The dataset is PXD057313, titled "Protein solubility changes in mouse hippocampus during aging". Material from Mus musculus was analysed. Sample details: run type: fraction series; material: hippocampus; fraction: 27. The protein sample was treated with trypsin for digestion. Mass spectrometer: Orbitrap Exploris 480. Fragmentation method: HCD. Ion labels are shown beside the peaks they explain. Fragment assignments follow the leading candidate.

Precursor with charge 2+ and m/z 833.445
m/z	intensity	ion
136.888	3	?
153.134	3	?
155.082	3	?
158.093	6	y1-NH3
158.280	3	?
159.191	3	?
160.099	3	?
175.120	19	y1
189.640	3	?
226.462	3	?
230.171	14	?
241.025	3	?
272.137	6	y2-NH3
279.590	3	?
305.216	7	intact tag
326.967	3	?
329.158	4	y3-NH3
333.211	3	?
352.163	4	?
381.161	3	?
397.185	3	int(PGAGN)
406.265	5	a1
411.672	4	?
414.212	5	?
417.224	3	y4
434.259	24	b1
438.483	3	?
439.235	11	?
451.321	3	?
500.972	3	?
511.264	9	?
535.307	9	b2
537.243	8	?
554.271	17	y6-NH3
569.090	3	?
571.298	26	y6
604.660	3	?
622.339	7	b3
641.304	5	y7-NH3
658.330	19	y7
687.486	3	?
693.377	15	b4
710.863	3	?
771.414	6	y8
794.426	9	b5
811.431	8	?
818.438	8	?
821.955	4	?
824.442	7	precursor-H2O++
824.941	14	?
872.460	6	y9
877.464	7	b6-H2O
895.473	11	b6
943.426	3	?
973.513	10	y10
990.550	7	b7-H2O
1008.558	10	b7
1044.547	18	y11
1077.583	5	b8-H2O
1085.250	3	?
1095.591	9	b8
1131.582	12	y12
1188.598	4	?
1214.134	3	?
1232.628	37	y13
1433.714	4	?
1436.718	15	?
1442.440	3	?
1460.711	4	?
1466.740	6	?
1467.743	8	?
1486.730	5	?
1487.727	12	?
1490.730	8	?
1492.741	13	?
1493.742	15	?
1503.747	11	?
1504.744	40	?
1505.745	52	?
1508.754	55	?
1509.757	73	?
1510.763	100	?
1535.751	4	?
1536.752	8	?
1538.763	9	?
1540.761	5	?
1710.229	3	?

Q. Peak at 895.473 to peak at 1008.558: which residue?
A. The match is leucine or isoleucine (L/I): gap 113.085, residue mass 113.084.

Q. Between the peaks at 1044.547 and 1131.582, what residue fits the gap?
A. Taking the difference yields 87.035, in agreement with serine (S), residue mass 87.032.

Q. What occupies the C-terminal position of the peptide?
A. R, arginine.

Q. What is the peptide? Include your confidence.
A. (tmtpro)-ETSATTLSPGAGNR - almost certain

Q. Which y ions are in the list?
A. y1, y4, y6, y7, y8, y9, y10, y11, y12 and y13.

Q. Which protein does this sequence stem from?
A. Testis-expressed protein 264 homolog (Tex264, E9Q137), residues 236 to 249.

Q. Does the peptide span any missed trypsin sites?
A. None present.